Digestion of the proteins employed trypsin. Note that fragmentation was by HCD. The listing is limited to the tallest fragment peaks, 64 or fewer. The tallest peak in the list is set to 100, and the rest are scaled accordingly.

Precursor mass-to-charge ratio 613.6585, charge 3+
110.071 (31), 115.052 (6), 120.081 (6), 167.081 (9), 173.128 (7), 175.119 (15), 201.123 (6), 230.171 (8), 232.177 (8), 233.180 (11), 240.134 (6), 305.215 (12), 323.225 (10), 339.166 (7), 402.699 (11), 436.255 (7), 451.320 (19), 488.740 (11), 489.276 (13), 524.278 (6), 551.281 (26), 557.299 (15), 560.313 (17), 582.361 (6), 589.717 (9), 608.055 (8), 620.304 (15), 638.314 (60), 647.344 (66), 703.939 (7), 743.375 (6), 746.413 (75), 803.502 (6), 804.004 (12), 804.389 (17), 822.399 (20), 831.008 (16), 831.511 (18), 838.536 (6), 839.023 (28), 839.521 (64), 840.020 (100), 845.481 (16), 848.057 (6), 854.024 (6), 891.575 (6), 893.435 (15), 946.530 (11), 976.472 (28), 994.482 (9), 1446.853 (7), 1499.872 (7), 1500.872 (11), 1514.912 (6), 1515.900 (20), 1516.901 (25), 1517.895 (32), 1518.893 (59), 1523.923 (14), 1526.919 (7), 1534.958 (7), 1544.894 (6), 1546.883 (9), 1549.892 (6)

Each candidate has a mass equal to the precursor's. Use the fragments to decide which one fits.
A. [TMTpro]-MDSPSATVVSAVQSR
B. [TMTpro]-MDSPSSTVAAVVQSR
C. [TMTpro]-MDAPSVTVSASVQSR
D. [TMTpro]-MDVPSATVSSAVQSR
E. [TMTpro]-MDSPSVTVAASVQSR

A, namely [TMTpro]-MDSPSATVVSAVQSR. Totals of matched b and y ions: 13 for A, 6 for B, 5 for C, 6 for D and 7 for E.

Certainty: 0.99
Matched peaks: y1 175.119, cleaved tag 305.215, b1 436.255, y4 489.276, b2 551.281, y5 560.313, b3-H2O 620.304, b3 638.314, y6 647.344, y7 746.413, b5-H2O 804.389, b5 822.399, y8 845.481, b6 893.435, y9 946.530, b7-H2O 976.472, b7 994.482